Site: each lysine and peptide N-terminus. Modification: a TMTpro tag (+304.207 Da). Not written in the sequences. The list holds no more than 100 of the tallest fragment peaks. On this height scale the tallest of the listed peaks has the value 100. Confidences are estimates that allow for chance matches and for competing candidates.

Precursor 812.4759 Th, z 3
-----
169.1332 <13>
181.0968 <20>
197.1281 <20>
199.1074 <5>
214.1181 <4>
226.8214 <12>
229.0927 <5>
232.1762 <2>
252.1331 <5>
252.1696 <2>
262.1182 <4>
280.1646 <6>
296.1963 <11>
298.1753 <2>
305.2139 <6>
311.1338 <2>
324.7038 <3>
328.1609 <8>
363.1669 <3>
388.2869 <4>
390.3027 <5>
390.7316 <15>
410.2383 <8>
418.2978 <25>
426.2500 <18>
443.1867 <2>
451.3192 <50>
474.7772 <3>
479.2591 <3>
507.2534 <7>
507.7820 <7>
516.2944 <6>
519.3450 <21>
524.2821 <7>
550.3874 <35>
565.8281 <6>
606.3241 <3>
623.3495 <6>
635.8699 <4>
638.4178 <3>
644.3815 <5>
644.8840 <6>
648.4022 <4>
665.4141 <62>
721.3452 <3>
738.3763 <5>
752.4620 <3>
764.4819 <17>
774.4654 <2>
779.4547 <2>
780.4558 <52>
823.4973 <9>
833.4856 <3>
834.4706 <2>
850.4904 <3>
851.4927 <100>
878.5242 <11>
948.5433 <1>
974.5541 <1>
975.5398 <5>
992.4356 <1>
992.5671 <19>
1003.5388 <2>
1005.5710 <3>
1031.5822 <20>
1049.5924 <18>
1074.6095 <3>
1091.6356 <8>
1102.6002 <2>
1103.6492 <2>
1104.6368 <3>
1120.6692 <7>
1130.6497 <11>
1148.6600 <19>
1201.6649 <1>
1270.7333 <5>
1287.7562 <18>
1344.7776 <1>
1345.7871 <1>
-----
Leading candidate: ITFNAPTVPVVNNVDVK
Conf.: secure, 99%
Next best: none close
Modifications: only the fixed ones; Calculated mass: 2434.4081 Da; Precursor mass error: -0.9 ppm; Explained intensity: 84%; Bond coverage: 14 of 16; Measured neutral mass: 2434.406 Da
Fragment annotation:
451.3192  y1+
550.3874  y2+
665.4141  y3+
764.4819  y4+
878.5242  y5+
992.5671  y6+
1091.6356  y7+
1287.7562  y9+
644.3815  y9++
418.2978  b1+
519.3450  b2+
780.4558  b4+
851.4927  b5+
948.5433  b6+
1049.5924  b7+
1148.6600  b8+
1344.7776  b10+
974.5541  y6-H2O+
975.5398  y6-NH3+
1074.6095  y7-NH3+
1270.7333  y9-NH3+
635.8699  y9-NH3++
648.4022  b3-H2O+
833.4856  b5-H2O+
834.4706  b5-NH3+
1031.5822  b7-H2O+
1130.6497  b8-H2O+
390.3027  a1+
638.4178  a3+
752.4620  a4+
823.4973  a5+
1120.6692  a8+
169.1332  internal VP-CO
181.0968  internal PT-H2O
197.1281  internal VP
199.1074  internal PT
214.1181  internal VN
229.0927  internal NN
262.1182  internal FN
280.1646  internal PTV-H2O
296.1963  internal VPV
298.1753  internal PTV
328.1609  internal VNN
363.1669  internal TFN
410.2383  internal PVVN
443.1867  internal NNVD
524.2821  internal PVVNN
623.3495  internal PVVNNV
305.2139  intact tag
644.8840  y9++ M+1
1345.7871  b10+ M+1

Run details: The proteins underwent trypsin digestion. The experiment used Orbitrap Fusion Lumos as its mass spectrometer.